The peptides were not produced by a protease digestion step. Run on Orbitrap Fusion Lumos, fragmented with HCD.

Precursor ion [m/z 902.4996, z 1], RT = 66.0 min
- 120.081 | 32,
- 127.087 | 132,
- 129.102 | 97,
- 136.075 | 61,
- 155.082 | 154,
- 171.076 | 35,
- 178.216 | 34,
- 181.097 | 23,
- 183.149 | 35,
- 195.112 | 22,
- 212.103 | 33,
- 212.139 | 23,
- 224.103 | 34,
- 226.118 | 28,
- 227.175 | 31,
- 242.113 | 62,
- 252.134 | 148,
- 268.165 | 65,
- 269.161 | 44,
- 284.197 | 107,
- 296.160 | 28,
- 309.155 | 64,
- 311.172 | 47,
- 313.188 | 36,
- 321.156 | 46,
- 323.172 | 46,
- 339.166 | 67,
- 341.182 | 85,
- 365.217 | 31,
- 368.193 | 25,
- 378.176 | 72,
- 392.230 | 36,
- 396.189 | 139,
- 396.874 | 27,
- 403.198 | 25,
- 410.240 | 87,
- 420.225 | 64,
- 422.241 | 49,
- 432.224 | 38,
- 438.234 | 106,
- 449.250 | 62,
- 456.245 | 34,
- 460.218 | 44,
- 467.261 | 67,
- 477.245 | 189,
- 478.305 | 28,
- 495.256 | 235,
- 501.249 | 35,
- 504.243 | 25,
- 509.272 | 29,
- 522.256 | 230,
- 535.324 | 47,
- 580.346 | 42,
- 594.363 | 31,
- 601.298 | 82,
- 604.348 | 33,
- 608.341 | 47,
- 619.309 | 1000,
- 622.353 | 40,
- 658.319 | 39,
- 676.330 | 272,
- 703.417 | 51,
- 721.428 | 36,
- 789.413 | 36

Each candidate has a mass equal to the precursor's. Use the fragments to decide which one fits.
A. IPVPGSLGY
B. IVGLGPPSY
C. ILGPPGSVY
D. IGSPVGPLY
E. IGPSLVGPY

C. b and y ion matches: 2 for A, 2 for B, 10 for C, 3 for D and 3 for E.

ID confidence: high
What each peak is: 127.087 (int(GP-CO)) | 136.075 (imm. Y) | 155.082 (int(GP)) | 195.112 (int(PP)) | 224.103 (int(PGS-H2O)) | 227.175 (b2) | 242.113 (int(PGS)) | 252.134 (int(GPP)) | 268.165 (int(LGP)) | 284.197 (b3) | 309.155 (int(GPPG)) | 339.166 (int(PPGS)) | 341.182 (int(PGSV)) | 365.217 (int(LGPP)) | 438.234 (int(PPGSV)) | 478.305 (b5) | 504.243 (y5-H2O) | 522.256 (y5) | 535.324 (b6) | 594.363 (a7) | 601.298 (y6-H2O) | 604.348 (b7-H2O) | 619.309 (y6) | 622.353 (b7) | 658.319 (y7-H2O) | 676.330 (y7) | 703.417 (b8-H2O) | 721.428 (b8) | 789.413 (y8)